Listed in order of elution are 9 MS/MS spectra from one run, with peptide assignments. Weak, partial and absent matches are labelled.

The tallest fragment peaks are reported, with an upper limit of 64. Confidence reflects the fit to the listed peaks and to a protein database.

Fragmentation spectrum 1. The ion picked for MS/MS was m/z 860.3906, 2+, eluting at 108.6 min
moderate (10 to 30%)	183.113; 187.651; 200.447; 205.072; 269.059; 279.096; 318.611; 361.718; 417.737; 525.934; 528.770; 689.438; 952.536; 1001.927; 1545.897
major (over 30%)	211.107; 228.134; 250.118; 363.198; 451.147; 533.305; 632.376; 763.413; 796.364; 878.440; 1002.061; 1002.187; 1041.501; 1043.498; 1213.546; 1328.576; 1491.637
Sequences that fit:
1) INYDGDYDMVGITSR as its M+1 isotope (confidence 99%)
Annotation: 211.107 -> b2-NH3+, 228.134 -> b2+, 279.096 -> internal YD, 363.198 -> y3+, 451.147 -> internal YDGD, 533.305 -> y5+, 632.376 -> y6+, 763.413 -> y7+, 878.440 -> y8+, 1041.501 -> y9+, 1213.546 -> y11+, 1328.576 -> y12+, 1491.637 -> y13+

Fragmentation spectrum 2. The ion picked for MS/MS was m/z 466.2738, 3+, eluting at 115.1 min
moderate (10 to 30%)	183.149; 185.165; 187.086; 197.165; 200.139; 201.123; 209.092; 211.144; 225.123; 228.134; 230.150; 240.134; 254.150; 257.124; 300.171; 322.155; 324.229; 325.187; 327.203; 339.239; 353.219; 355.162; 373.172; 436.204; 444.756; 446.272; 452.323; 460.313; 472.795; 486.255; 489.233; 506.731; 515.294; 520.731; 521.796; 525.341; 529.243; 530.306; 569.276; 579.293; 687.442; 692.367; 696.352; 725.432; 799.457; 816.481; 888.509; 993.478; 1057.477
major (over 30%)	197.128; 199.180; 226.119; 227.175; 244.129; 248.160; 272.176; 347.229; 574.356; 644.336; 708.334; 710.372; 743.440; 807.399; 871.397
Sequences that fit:
1) (-18.01)-ELLDKEINLVTK (confidence 70%)
Annotation: 197.128 -> a2+, 225.123 -> b2+, 230.150 -> y2-H2O+, 248.160 -> y2+, 327.203 -> internal NLV, 347.229 -> y3+, 355.162 -> internal DKE-H2O, 373.172 -> internal DKE, 460.313 -> y4+, 472.795 -> y8++, 486.255 -> internal LDKE, 521.796 -> y9-NH3++, 530.306 -> y9++, 574.356 -> y5+, 687.442 -> y6+, 692.367 -> b6-H2O+, 710.372 -> b6+, 799.457 -> y7-NH3+, 816.481 -> y7+

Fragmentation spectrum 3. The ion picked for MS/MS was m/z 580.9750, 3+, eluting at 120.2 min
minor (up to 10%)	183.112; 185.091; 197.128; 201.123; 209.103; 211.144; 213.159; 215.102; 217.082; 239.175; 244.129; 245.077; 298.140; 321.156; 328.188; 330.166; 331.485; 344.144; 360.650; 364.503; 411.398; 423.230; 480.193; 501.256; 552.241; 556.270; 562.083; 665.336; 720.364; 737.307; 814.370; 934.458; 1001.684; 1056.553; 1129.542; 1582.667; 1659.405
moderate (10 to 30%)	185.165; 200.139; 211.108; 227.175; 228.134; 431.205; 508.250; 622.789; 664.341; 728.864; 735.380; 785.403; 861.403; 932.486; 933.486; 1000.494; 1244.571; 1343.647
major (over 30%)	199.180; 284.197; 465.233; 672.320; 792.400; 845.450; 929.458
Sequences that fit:
1) AVLIVDEAHGAGVFGER as its M+1 isotope (confidence 99%)
Annotation: 185.165 -> internal VL-CO, 199.180 -> internal LI-CO, 209.103 -> internal AH, 213.159 -> internal VL, 215.102 -> internal VD, 217.082 -> internal DE-CO, 227.175 -> internal LI, 228.134 -> internal AGV, 245.077 -> internal DE, 284.197 -> b3+, 328.188 -> internal IVD, 344.144 -> internal VDE, 465.233 -> y9++, 508.250 -> y4+, 556.270 -> y11-H2O++, 622.789 -> y12++, 664.341 -> y6+, 672.320 -> y13++, 728.864 -> y14++, 735.380 -> y7+, 785.403 -> y15++, 792.400 -> y8+, 929.458 -> y9+, 1000.494 -> y10+, 1129.542 -> y11+, 1244.571 -> y12+, 1343.647 -> y13+

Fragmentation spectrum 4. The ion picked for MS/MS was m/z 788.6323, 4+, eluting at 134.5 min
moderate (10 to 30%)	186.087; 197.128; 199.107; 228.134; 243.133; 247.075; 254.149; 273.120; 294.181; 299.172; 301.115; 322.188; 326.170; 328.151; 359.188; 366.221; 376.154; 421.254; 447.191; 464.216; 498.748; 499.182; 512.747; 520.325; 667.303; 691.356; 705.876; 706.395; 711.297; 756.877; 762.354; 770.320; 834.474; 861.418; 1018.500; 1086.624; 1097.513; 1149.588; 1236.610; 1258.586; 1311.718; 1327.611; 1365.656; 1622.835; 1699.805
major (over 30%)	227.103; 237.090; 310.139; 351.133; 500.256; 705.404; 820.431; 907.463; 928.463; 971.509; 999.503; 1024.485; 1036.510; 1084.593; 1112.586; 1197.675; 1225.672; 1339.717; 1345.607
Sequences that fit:
1) VPVAHGEGNYYASPETIESLESN(+0.98)GQVVFR as its M+1 isotope (confidence 90%)
Annotation: 197.128 -> b2+, 301.115 -> internal EGN, 310.139 -> internal PET-H2O, 322.188 -> y2+, 328.151 -> internal PET, 421.254 -> y3+, 512.747 -> b10++, 520.325 -> y4+, 705.404 -> y6+, 820.431 -> y7+, 861.418 -> b9+, 907.463 -> y8+, 1018.500 -> y9-H2O+, 1024.485 -> b10+, 1036.510 -> y9+, 1149.588 -> y10+, 1236.610 -> y11+, 1258.586 -> b12+, 1327.611 -> b13-H2O+, 1345.607 -> b13+, 1365.656 -> y12+

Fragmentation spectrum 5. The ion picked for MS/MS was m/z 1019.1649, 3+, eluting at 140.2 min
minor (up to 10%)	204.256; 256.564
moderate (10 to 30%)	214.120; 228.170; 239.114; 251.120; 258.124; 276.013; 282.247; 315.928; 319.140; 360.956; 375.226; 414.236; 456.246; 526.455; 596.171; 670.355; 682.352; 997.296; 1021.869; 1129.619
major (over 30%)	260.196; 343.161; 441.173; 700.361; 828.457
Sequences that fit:
1) VKGEIGNFMAWYDYNHTTVKPGGNDIK as its M+1 isotope (confidence 85%)
Annotation: 228.170 -> b2+, 239.114 -> internal HT, 258.124 -> internal AW, 260.196 -> y2+, 319.140 -> internal GNF, 343.161 -> internal NDI, 375.226 -> y3+, 414.236 -> b4+, 441.173 -> internal PGGND, 682.352 -> y7-H2O+, 700.361 -> y7+, 828.457 -> y8+, 1129.619 -> y11+

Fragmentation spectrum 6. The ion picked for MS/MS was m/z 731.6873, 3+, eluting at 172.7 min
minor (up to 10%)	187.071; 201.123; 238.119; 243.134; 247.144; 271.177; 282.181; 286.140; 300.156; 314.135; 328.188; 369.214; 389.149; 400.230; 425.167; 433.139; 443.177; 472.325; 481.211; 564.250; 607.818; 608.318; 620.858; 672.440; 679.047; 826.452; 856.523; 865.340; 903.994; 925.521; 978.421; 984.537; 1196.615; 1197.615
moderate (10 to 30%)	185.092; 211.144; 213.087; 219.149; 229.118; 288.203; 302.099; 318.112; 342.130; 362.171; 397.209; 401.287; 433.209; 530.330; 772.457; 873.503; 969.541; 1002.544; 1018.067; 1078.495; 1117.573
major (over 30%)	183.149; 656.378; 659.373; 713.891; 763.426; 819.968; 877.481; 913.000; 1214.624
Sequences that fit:
1) FVDAMADDLPDETIEEIIR as its M+1 isotope (confidence 99%)
Annotation: 219.149 -> a2+, 247.144 -> b2+, 271.177 -> y2-NH3+, 286.140 -> internal VDA, 288.203 -> y2+, 302.099 -> internal ADD, 318.112 -> internal DAM, 342.130 -> internal PDE, 362.171 -> b3+, 389.149 -> internal DAMA, 401.287 -> y3+, 433.139 -> internal MADD, 433.209 -> b4+, 443.177 -> internal PDET, 530.330 -> y4+, 564.250 -> b5+, 607.818 -> y10++, 608.318 -> y10++ isotope, 659.373 -> y5+, 772.457 -> y6+, 865.340 -> b8+, 873.503 -> y7+, 978.421 -> b9+, 984.537 -> y8-H2O+, 1002.544 -> y8+, 1117.573 -> y9+, 1196.615 -> y10-H2O+, 1197.615 -> y10-H2O+ isotope, 1214.624 -> y10+

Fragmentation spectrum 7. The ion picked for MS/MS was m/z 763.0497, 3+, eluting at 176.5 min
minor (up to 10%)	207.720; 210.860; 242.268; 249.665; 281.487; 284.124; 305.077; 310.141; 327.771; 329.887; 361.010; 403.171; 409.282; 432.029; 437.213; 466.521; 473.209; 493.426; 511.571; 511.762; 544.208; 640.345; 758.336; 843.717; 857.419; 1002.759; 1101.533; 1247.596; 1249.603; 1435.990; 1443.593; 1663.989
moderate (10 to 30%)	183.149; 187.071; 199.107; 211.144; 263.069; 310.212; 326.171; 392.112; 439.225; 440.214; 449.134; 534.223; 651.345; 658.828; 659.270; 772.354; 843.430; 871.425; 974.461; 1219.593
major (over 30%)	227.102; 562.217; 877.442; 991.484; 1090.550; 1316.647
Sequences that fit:
1) M(+15.99)DEGIPLVVPEVNPETIFDR as its M+1 isotope (confidence 99%)
Annotation: 183.149 -> internal IP-CO, 187.071 -> internal EG, 199.107 -> internal PE-CO, 211.144 -> internal IP, 227.102 -> internal PE, 263.069 -> b2+, 310.212 -> internal PLV, 326.171 -> internal VPE, 392.112 -> b3+, 409.282 -> internal PLVV, 437.213 -> y3+, 439.225 -> y7++, 440.214 -> internal PEVN, 449.134 -> b4+, 534.223 -> a5+, 544.208 -> b5-H2O+, 562.217 -> b5+, 651.345 -> y5+, 658.828 -> y11++, 659.270 -> b6+, 772.354 -> b7+, 843.430 -> a8+, 871.425 -> b8+, 877.442 -> y7+, 974.461 -> y8-NH3+, 991.484 -> y8+, 1090.550 -> y9+, 1219.593 -> y10+, 1316.647 -> y11+

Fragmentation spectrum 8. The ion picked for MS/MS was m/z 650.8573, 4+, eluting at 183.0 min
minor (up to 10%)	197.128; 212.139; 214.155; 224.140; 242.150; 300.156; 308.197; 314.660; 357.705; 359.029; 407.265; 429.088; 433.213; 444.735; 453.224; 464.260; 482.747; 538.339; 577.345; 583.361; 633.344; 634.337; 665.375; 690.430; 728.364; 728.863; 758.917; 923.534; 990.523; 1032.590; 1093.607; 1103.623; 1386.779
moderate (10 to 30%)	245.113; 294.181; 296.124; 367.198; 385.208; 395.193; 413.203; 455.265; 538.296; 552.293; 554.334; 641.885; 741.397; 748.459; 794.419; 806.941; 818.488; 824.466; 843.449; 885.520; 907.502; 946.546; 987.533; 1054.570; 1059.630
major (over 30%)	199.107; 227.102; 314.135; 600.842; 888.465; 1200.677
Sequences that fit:
1) ASM(+15.99)KPPLFVPESVPAFHVLELFK as its M+1 isotope (confidence 95%)
Annotation: 294.181 -> y2+, 296.124 -> internal PES-H2O, 308.197 -> internal PPL, 314.135 -> internal PES, 314.660 -> b6++, 407.265 -> y3+, 413.203 -> internal VPES, 444.735 -> b8++, 453.224 -> internal PAFH, 455.265 -> internal PPLF, 538.296 -> y14+++, 552.293 -> internal PAFHV, 554.334 -> internal PPLFV, 600.842 -> y10++, 665.375 -> internal PAFHVL, 741.397 -> b7+, 748.459 -> y6+, 806.941 -> y14++, 824.466 -> b8-CH4SO+, 885.520 -> y7+, 888.465 -> b8+, 923.534 -> b9-CH4SO+, 987.533 -> b9+, 1032.590 -> y8+, 1103.623 -> y9+, 1200.677 -> y10+, 1386.779 -> y12+

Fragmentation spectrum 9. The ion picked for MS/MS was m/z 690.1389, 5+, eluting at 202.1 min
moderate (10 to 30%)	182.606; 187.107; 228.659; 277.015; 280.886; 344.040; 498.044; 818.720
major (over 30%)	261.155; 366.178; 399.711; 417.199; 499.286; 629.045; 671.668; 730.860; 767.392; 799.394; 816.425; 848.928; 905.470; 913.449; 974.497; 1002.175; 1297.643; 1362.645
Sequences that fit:
1) KQEIFSTAADNQTSVEVHVLQGERPM(+15.99)ASDNK as its M+1 isotope (confidence 55%)
Annotation: 187.107 -> internal SV, 261.155 -> y2+, 366.178 -> internal EVH, 417.199 -> internal TSVE, 499.286 -> b4+, 730.860 -> y13++, 767.392 -> y14-CH4SO++, 799.394 -> y14++, 816.425 -> b7-H2O+, 848.928 -> y15++, 905.470 -> b8+, 913.449 -> y16++, 1297.643 -> y12-CH4SO+

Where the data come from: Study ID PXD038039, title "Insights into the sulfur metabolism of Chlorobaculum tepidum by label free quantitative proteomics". The sample was prepared from Chlorobaculum tepidum TLS. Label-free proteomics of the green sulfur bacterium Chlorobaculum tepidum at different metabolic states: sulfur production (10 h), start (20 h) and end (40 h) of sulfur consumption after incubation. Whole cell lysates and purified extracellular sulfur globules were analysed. Sample details: material: whole cell lysate; time: 20 hours post incubation. Proteins were subjected to digestion with trypsin. Fragmentation by HCD.